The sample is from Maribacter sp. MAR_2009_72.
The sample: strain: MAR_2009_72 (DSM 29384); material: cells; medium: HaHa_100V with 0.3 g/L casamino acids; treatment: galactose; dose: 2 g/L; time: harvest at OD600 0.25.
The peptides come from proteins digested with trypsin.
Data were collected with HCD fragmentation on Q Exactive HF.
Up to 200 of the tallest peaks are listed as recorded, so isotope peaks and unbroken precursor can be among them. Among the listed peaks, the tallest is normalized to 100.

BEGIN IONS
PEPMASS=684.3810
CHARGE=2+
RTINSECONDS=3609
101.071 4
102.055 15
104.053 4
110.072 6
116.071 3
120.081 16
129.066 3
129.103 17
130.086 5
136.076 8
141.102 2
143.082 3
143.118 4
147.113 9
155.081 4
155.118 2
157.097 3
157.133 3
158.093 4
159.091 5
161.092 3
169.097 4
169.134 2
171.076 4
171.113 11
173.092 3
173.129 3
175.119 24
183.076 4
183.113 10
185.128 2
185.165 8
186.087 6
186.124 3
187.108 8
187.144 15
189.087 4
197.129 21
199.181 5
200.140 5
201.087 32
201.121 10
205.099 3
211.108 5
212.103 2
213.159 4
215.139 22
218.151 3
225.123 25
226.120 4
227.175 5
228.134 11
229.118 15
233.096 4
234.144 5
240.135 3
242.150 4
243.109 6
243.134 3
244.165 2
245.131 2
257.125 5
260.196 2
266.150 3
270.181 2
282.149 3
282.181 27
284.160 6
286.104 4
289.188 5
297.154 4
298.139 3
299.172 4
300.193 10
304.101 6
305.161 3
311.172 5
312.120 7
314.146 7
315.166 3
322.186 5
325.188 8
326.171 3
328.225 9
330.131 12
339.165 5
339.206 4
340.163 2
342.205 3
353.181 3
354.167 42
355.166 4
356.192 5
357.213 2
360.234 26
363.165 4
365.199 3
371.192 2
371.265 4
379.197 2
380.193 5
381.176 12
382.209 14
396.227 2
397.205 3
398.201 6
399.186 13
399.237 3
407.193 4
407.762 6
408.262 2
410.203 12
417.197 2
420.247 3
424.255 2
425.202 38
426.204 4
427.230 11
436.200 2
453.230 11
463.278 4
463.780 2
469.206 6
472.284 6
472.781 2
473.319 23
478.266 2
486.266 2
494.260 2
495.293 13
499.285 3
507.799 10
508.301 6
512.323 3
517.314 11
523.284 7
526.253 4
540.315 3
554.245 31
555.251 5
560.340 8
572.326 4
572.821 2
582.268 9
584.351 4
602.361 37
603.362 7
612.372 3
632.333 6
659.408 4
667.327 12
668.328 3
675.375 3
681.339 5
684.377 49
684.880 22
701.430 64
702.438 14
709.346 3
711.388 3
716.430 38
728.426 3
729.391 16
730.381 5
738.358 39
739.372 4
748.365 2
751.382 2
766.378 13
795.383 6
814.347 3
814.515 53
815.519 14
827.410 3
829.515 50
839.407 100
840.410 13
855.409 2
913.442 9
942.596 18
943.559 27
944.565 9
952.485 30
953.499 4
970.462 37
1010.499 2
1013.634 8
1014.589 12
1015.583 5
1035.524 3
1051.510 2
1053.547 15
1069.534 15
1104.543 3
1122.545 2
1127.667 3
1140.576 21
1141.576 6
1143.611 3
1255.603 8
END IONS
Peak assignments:
175.119 y1 +R
360.234 y3 +GK
473.319 y4 +I
602.361 y5 +E
701.430 y6 +V
814.515 y7 +I
407.762 y7++
943.559 y8 +E
472.284 y8++
1014.589 y9 +A
507.799 y9++
572.326 y10++ +E
225.123 b2 +[Gln->pyro-Glu]-QI
354.167 b3 +E
425.202 b4 +A
554.245 b5 +E
667.327 b6 +I
158.093 y1-NH3
584.351 y5-H2O
463.278 y8-H2O++
499.285 y9-NH3++
407.193 b4-H2O
197.129 a2
326.171 a3
397.205 a4
526.253 a5
675.375 prec-H2O++
684.377 prec++
312.120 EAE-H2O internal
330.131 EAE internal
342.205 EIV internal
101.071 immonium Q
102.055 immonium E
408.262 y7++ M+1
426.204 b4 M+1
463.780 y8-H2O++ M+1
472.781 y8++ M+1
508.301 y9++ M+1
555.251 b5 M+1
603.362 y5 M+1
668.328 b6 M+1
684.880 prec++ M+1
702.438 y6 M+1
815.519 y7 M+1
944.565 y8 M+1
1015.583 y9 M+1
Top candidate: [Gln->pyro-Glu]-QIEAEIVEIGKR
Certainty: near certain
Modifications: cyclisation to pyroglutamate on the N-terminus
Elemental formula: C60H102N16O20
Precursor mass error: +1.3 ppm
Share of listed intensity explained: 36%
From protein: Ribonuclease Y (rny, A0ABU7IWE2)
Position in protein: 294-305
Measured neutral mass: 1366.747 Da
Stretches of unproven order: Q1-I2, G10-K11
Probable co-eluting peptide: LGANAILGVSLAAAK (2+, m/z 684.91): y1 147.113, b2 171.113, y2 218.151, b3 242.150, y3 289.188, b4 356.192, b5 427.230, b6 540.315, y6 560.340, y7 659.408, y8 716.430, y9 829.515, y10 942.596, y11 1013.634